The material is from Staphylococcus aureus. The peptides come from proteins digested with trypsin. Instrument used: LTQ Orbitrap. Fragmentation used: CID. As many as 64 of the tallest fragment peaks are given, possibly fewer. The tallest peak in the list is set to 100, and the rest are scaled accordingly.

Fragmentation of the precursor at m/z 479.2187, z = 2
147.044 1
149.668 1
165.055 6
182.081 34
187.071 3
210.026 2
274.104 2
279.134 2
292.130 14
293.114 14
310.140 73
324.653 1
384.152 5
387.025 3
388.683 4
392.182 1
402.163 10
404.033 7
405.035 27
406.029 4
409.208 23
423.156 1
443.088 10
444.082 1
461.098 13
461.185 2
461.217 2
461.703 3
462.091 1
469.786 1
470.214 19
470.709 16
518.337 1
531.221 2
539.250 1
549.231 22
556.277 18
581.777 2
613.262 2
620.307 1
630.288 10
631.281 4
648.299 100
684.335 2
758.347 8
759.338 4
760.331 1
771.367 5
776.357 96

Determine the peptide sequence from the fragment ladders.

Neutral mass 956.423 Da (precursor m/z 479.2187, 2+).

Here is the y series, read from the C-terminus and starting from water plus a proton (19.018):
y1 182.081: +163.063 = Y
y2 310.140: +128.059 = Q
y3 409.208: +99.068 = V
y4 556.277: +147.069 = F
y5 684.335: +128.058 = Q
y6 771.367: +87.032 = S
Final y -> MH+: 186.06 = a gap that may be W, or A + D, or E + G (this step gives no order)

In the b series, reading runs from the N-terminus and begins at a proton (1.007):
b ion 187.071: +186.064 = a gap that may be W, or A + D, or E + G (this step gives no order)
b ion 274.104: +87.033 = S
b ion 402.163: +128.059 = Q
b ion 549.231: +147.068 = F
b ion 648.299: +99.068 = V
b ion 776.357: +128.058 = Q
Subtracting water and the last b ion from MH+: 163.06 = Y

That gives {186.064}SQFVQY; these steps do not settle the rest.

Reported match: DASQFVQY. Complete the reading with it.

- DA: calculated 186.064, observed 186.064
Peptide mass: 956.424 Da (calculated).

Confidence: 99%
Fragment assignments: 182.081 is y_1 | 187.071 is b_2 | 274.104 is b_3 | 292.130 is y_2-18 | 293.114 is y_2-17 | 310.140 is y_2 | 384.152 is b_4-18 | 392.182 is y_3-17 | 402.163 is b_4 | 409.208 is y_3 | 470.214 is p-18(2+) | 470.709 is p-17(2+) | 531.221 is b_5-18 | 539.250 is y_4-17 | 549.231 is b_5 | 556.277 is y_4 | 620.307 is a_6 | 630.288 is b_6-18 | 648.299 is b_6 | 684.335 is y_5 | 758.347 is b_7-18 | 759.338 is b_7-17 | 771.367 is y_6 | 776.357 is b_7